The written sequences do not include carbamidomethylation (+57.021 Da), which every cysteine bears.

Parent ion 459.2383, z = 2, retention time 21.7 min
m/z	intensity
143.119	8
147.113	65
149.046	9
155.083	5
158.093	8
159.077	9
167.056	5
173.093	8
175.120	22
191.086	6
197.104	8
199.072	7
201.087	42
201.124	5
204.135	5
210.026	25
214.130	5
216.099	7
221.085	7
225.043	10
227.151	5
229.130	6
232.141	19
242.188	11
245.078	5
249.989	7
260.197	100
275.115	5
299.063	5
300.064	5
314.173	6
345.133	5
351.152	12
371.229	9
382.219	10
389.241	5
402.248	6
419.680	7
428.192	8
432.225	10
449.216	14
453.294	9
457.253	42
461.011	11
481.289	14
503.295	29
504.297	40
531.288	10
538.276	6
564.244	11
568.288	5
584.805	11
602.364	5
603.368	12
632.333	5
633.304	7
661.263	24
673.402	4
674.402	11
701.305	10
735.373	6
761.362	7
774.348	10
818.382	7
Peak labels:
y1 175.120
y3 402.248
y4 503.295
y5 602.364
y6 673.402
b2 245.078
y1-NH3 158.093
Candidates, best first:
#1 EDAVTQVR - strong
Modified residues: none
Formula: C37H64N12O15
Monoisotopic mass: 916.4614 Da
Error: +0.7 ppm
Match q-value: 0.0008
Protein match: Uncharacterized protein (CHLRE_10g452450v5, A0A2K3DB95)
Location: 699-706
Organism: Chlamydomonas reinhardtii
Residues the ladder does not order: E1-D2, Q6-V7

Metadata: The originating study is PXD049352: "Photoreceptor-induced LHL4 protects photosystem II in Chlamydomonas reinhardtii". Species: Chlamydomonas reinhardtii. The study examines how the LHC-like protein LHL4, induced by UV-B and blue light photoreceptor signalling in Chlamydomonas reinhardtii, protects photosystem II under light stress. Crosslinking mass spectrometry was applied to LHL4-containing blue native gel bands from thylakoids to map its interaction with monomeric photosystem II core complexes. Protease for the digest: trypsin. The spectra were recorded on Orbitrap Exploris 480.